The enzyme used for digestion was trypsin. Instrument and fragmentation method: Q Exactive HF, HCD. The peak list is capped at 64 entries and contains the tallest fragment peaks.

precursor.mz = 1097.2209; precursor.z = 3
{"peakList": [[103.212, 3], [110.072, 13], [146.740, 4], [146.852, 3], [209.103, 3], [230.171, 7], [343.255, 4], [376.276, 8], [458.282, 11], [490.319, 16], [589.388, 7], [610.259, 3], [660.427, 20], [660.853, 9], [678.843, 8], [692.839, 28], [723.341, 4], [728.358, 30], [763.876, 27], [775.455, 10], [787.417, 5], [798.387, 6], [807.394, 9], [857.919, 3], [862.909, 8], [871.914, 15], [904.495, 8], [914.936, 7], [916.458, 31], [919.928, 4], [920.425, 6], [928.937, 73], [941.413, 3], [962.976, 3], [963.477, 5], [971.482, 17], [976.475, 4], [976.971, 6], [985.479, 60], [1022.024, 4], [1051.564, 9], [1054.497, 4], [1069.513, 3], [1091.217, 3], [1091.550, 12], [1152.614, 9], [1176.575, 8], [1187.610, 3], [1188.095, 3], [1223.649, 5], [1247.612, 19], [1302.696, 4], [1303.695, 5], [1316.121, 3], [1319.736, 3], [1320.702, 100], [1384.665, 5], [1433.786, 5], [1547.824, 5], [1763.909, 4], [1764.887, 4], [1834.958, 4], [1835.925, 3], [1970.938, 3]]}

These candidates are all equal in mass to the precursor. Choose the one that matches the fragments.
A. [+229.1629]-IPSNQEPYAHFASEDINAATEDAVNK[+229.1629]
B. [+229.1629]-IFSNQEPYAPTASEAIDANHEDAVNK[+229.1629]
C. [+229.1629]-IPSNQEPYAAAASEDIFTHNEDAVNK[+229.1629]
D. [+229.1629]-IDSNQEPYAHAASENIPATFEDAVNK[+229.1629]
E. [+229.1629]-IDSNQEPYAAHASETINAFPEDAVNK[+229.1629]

Candidate D, [+229.1629]-IDSNQEPYAHAASENIPATFEDAVNK[+229.1629]. A count of matched b and y ions gives 7 for A, 9 for B, 7 for C, 31 for D and 21 for E.

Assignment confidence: high
Explained peaks: Imm-H at 110.072, int. AH at 209.103, cleaved tag at 230.171, b1 at 343.255, y1 at 376.276, b2 at 458.282, y2 at 490.319, y3 at 589.388, y4 at 660.427, y10(2+) at 660.853, b10(2+) at 692.839, b11(2+) at 728.358, b12(2+) at 763.876, y5 at 775.455, b5 at 787.417, b13-H2O(2+) at 798.387, b13(2+) at 807.394, b14-H2O(2+) at 862.909, b14(2+) at 871.914, y6 at 904.495, b6 at 916.458, b15-H2O(2+) at 919.928, b15-NH3(2+) at 920.425, b15(2+) at 928.937, b16-H2O(2+) at 976.475, b16-NH3(2+) at 976.971, b16(2+) at 985.479, y17(2+) at 1022.024, y7 at 1051.564, p-H2O(3+) at 1091.217, p-NH3(3+) at 1091.550, y8 at 1152.614, b8 at 1176.575, y20(2+) at 1187.610, y9 at 1223.649, b9 at 1247.612, y10-H2O at 1302.696, y10-H2O iso1 at 1303.695, y10 at 1320.702, b10 at 1384.665, y11 at 1433.786, y12 at 1547.824, y14 at 1763.909, y15 at 1834.958